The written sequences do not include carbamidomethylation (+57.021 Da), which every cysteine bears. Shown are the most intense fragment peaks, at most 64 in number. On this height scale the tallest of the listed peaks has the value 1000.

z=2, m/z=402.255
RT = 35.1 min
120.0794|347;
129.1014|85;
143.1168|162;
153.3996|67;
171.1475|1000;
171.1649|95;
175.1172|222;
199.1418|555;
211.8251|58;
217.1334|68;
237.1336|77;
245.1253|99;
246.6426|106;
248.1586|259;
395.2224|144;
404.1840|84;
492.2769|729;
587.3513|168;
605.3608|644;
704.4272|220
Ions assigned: 120.0794 (F immonium), 129.1014 (y1-18), 171.1475 (a2), 199.1418 (b2), 217.1334 (int PF-28), 245.1253 (int PF), 246.6426 (y4(2+)), 248.1586 (y2), 395.2224 (y3), 492.2769 (y4), 587.3513 (y5-18), 605.3608 (y5), 704.4272 (y6)
Call: VVLPFTK 99%
Modified residues: none
Calculated mass: 802.4953 Da
Explained intensity: 85%
Cleavages seen: 5 of 6
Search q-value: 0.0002
Neutral mass: 802.495 Da
Order taken from the database: T6-K7

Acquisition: The digesting enzyme was trypsin. Acquisition: HCD on Orbitrap Exploris 480.